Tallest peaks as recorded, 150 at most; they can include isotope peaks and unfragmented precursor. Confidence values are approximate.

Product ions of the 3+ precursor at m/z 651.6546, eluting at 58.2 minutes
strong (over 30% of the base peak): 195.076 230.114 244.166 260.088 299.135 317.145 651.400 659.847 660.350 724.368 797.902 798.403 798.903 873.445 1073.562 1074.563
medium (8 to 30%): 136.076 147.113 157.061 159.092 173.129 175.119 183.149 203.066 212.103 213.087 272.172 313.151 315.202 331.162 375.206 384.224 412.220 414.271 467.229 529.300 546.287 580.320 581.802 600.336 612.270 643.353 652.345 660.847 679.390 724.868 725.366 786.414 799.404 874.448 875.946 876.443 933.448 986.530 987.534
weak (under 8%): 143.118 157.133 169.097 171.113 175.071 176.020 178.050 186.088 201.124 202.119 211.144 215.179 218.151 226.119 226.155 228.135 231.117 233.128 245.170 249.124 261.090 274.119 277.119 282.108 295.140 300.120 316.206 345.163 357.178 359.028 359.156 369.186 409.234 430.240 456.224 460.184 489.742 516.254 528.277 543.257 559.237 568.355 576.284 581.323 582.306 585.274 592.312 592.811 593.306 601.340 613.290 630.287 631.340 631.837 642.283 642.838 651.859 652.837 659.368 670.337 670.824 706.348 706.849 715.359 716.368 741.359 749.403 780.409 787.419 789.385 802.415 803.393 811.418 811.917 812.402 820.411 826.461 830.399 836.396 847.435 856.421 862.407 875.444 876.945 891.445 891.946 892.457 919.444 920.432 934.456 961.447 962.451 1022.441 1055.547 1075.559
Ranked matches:
1) SDGVFEGVAIGGDRYPGTR (confidence 99%)
Formula: C84H129N25O29
Calculated mass: 1951.9388 Da
Explained intensity: 34%
Organism: Ectocarpus siliculosus
Precursor neutral mass: 1951.942 Da
Fragment assignments: imm Y = 136.076, a2 = 175.071, y1 = 175.119, b2 = 203.066, int(GVA) = 228.135, b3 = 260.088, b3 isotope = 261.090, a4 = 331.162, int(EGVA) = 357.178, b4 = 359.156, y6 2+ = 375.206, y4 = 430.240, y9 2+ = 489.742, y10 2+ = 546.287, y11 2+ = 581.802, y11 2+ isotope = 582.306, y5 = 593.306, y12 2+ = 631.340, y12 2+ isotope = 631.837, y13 2+ = 659.847, y13 2+ isotope = 660.350, y13 2+ 2nd isotope = 660.847, y14-H2O 2+ = 715.359, y14 2+ = 724.368, y14 2+ isotope = 724.868, y14 2+ 2nd isotope = 725.366, y6 = 749.403, y15-NH3 2+ = 789.385, y15 2+ = 797.902, y15 2+ isotope = 798.403, y15 2+ 2nd isotope = 798.903, y15 2+ 3rd isotope = 799.404, b17-H2O 2+ = 830.399, y16 2+ = 847.435, y17 2+ = 875.946, y17 2+ isotope = 876.443, y17 2+ 2nd isotope = 876.945, y9-NH3 = 961.447, y9-NH3 isotope = 962.451

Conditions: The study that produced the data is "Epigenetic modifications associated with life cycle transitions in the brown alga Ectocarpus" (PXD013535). This one is from Ectocarpus siliculosus. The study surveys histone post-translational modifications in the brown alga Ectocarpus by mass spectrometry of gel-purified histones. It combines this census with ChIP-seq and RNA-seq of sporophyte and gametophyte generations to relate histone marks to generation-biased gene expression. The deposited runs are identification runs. The sample: strain: Ec32; material: histones from isolated nuclei; extract: acid-extracted histones, SDS-PAGE gel band, protease digest. Peptides were generated by digestion with trypsin. MS2 spectra: HCD, acquired on Q Exactive HF-X.